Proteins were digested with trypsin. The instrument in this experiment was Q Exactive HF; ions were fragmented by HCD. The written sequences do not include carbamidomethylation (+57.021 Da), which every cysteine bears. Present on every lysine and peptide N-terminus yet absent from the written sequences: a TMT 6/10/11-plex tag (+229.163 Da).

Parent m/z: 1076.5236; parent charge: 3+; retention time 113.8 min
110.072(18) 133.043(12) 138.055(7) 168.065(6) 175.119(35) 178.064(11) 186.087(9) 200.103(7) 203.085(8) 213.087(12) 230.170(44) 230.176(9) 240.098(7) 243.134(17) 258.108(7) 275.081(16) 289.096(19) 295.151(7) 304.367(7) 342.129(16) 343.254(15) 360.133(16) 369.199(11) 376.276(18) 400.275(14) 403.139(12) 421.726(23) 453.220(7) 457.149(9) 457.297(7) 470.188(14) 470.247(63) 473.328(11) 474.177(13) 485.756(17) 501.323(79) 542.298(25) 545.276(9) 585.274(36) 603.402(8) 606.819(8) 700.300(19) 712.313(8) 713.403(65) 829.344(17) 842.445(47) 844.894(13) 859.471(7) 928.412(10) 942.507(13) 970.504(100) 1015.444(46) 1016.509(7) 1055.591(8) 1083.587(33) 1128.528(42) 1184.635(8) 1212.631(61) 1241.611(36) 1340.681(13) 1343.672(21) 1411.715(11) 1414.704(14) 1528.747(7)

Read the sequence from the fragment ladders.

In neutral form, the 3+ precursor at m/z 1076.5236 has a mass of 3226.549 Da.

y series, read from the C-terminus, starting from water plus a proton (19.018):
y1 175.119: +156.101 = R
y3 369.199: +194.080 = a gap that may be G + H (this step gives no order)
y4 470.247: +101.048 = T
y5 585.274: +115.027 = D
y6 700.300: +115.026 = D
y7 829.344: +129.044 = E
y8 928.412: +99.068 = V
y9 1015.444: +87.032 = S
y10 1128.528: +113.084 = L/I
y11 1241.611: +113.083 = L/I
y12 1340.681: +99.070 = V
y13 1411.715: +71.034 = A
Subtracting the last y ion from MH+: 1815.84 = residues left unassigned

b series, read from the N-terminus, starting from a proton (1.007):
b1 343.254: +342.247 = L/I with the terminal +229.16
b2 400.275: +57.021 = G
b3 501.323: +101.048 = T
b5 713.403: +212.080 = a gap that may be D + P (this step gives no order)
b6 842.445: +129.042 = E
b7 970.504: +128.059 = Q
b8 1083.587: +113.083 = L/I
b9 1212.631: +129.044 = E
b10 1343.672: +131.041 = M
b11 1414.704: +71.032 = A
b12 1528.747: +114.043 = N

Across the two ladders, b 1528.747 to the complement of y 1411.715: 288.10 = a gap that may be C(+57.02) + Q (this step gives no order)

These steps get as far as LGT[gap 212.080]EQLEMAN[gap 288.10]AVLLSVEDDT[gap 194.080]R, leaving the gaps open. L is written for L/I.

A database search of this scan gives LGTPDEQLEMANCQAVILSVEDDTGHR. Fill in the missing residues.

- PD: calculated 212.080, observed 212.080
- C[Carbamidomethyl]Q: calculated 288.089, observed 288.10
- GH: calculated 194.080, observed 194.080
The whole peptide comes to 3226.544 Da, against 3226.549 measured.

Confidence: very strong, 99%
Peak annotations:
| m/z | ion |
|---|---|
| 110.07 | imm. H |
| 133.04 | imm. C(cam) |
| 175.12 | y1 |
| 186.09 | internal AN |
| 200.10 | internal QA |
| 203.09 | internal MA |
| 213.09 | internal PD |
| 230.17 | cleaved tag |
| 240.10 | internal EQ-H2O |
| 243.13 | internal LE |
| 258.11 | internal EQ |
| 275.08 | internal NC |
| 289.10 | internal CQ |
| 295.15 | y2-NH3 |
| 342.13 | internal PDE |
| 343.25 | b1 |
| 360.13 | internal CQA |
| 369.20 | y3 |
| 400.28 | b2 |
| 403.14 | internal NCQ |
| 453.22 | y4-NH3 |
| 470.19 | internal PDEQ |
| 470.25 | y4 |
| 473.33 | a3 |
| 474.18 | internal ANCQ |
| 501.32 | b3 |
| 585.27 | y5 |
| 700.30 | y6 |
| 712.31 | internal PDEQLE |
| 713.40 | b5 |
| 829.34 | y7 |
| 842.45 | b6 |
| 928.41 | y8 |
| 942.51 | a7 |
| 970.50 | b7 |
| 1015.44 | y9 |
| 1055.59 | a8 |
| 1083.59 | b8 |
| 1128.53 | y10 |
| 1184.64 | a9 |
| 1212.63 | b9 |
| 1241.61 | y11 |
| 1340.68 | y12 |
| 1343.67 | b10 |
| 1411.72 | y13 |
| 1414.70 | b11 |
| 1528.75 | b12 |